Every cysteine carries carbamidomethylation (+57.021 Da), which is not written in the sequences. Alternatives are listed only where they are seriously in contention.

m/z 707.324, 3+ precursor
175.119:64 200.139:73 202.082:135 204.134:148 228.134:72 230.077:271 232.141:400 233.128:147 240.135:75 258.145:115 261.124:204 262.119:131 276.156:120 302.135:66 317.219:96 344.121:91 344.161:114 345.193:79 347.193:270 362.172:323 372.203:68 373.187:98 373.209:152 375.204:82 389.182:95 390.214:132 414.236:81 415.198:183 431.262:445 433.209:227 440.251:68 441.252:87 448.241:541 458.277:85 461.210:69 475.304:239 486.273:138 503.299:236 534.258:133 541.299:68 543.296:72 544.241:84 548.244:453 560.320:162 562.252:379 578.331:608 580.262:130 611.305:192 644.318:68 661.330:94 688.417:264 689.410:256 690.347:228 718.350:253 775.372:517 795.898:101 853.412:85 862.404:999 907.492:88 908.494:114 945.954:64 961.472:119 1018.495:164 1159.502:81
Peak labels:
- y1, 175.12
- y2, 232.14
- y4, 461.21
- y5, 548.24
- y6, 661.33
- y7, 718.35
- y8, 775.37
- y9, 862.40
- y10, 961.47
- y11, 1018.50
- y17 2+, 795.90
- y18 2+, 853.41
- y20 2+, 945.95
- b2, 230.08
- b3, 344.12
- b12, 1159.50
- a2, 202.08
- internal GGI, 228.13
- internal TGV-H2O, 240.14
- internal TGV, 258.15
Match: NDNADGK(+14.02)GTNTGVSGGISNDGR (prob. 0.80)

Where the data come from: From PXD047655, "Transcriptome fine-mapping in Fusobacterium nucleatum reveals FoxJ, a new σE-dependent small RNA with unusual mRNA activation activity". organism=Fusobacterium nucleatum subsp. nucleatum ATCC 23726. Recorded for this sample: strain: ATCC 23726; material: cells; genome: NZ_CP028109.1. Protease: trypsin. MS/MS on Orbitrap Fusion, fragmentation by HCD.